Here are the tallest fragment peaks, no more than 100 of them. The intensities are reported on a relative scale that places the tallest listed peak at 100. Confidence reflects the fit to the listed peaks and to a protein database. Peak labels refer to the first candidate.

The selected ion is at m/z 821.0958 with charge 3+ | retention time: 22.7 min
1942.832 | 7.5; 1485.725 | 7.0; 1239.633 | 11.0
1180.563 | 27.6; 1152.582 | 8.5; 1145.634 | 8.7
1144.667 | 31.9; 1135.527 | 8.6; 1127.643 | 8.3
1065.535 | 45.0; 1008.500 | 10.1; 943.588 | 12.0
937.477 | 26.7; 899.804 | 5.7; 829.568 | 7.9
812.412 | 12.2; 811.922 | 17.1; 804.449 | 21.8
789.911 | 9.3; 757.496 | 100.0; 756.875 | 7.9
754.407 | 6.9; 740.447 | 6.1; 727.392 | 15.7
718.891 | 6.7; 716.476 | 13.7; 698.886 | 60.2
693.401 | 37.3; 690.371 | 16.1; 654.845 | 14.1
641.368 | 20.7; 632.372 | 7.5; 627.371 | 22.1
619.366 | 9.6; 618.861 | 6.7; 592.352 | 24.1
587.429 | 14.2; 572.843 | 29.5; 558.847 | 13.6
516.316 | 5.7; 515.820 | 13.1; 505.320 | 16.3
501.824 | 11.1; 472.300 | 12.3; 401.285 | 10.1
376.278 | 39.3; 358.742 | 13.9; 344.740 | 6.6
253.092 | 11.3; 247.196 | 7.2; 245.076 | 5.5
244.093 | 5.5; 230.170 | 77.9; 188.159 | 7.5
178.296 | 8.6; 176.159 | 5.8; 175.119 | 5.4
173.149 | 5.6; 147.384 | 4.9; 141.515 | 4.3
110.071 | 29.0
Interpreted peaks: y1 at 376.278, y2 at 505.320, y3 at 592.352, y4 at 693.401, y6 at 937.477, y7 at 1008.500, y8 at 1065.535, y9 at 1180.563, b1 at 587.429, b2 at 716.476, b2^2+ at 358.742, b3 at 829.568, b4 at 943.588, b4^2+ at 472.300, b5^2+ at 515.820, b6 at 1144.667, b6^2+ at 572.843, b7^2+ at 641.368, b8^2+ at 698.886, b9^2+ at 727.392, b6-NH3 at 1127.643, b7-H2O^2+ at 632.372, b8-NH3^2+ at 690.371, b9-NH3^2+ at 718.891, b10-NH3^2+ at 754.407, b11-NH3^2+ at 811.922, int. DGA at 244.093, int. DE at 245.076, int. HD at 253.092, immonium H at 110.071, tag ion at 230.170
Match: [TMT6plex]-K[TMT6plex]ELNSNHDGADETSEK[TMT6plex]
Reliability: 99%
PTMs: a TMT 6/10/11-plex tag on the N-terminus, a TMT 6/10/11-plex tag on K1 and a TMT 6/10/11-plex tag on K16 | Molecular formula: C94[13C]12H172N25[15N]3O38 | Calculated monoisotopic mass: 2460.2701 Da | Precursor error: -1.8 ppm | Backbone bonds with an ion: 14 of 15 | Neutral mass: 2460.266 Da

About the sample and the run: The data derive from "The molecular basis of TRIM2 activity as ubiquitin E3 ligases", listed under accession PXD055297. Species listed for the study: Homo sapiens and Mus musculus. Sample conditions: method: TMT isobaric labelling, high pH reversed-phase fractionation, nanoLC-MS/MS DDA; fraction: fraction 10. The peptides result from digestion with trypsin. Fragmentation mode: HCD.